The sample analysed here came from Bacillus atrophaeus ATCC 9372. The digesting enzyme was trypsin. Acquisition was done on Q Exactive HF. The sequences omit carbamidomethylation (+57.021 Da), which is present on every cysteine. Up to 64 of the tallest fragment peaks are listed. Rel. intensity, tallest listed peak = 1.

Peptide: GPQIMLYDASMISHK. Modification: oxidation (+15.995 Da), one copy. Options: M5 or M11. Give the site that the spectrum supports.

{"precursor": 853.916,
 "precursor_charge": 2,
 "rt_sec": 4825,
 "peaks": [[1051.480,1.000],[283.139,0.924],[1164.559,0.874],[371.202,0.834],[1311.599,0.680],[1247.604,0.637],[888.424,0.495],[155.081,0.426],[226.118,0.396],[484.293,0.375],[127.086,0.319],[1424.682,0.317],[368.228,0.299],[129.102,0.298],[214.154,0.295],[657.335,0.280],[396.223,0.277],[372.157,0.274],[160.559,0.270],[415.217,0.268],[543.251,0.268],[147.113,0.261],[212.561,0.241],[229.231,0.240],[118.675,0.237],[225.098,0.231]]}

The modification lies on M5, hence GPQIM(+15.99)LYDASMISHK. On the basis of y8 at 888.424, y9 at 1051.480 and y10 at 1164.559, the site that fits is M5, not M11.

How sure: 99%
Annotation:
m/z 147.113: y1
m/z 371.202: y3
m/z 484.293: y4
m/z 888.424: y8
m/z 1051.480: y9
m/z 1164.559: y10
m/z 1311.599: y11
m/z 1424.682: y12
m/z 155.081: b2
m/z 283.139: b3
m/z 396.223: b4
m/z 543.251: b5
m/z 129.102: y1-18
m/z 1247.604: y11-64
m/z 127.086: a2
m/z 368.228: a4
m/z 225.098: SH internal
m/z 226.118: PQ internal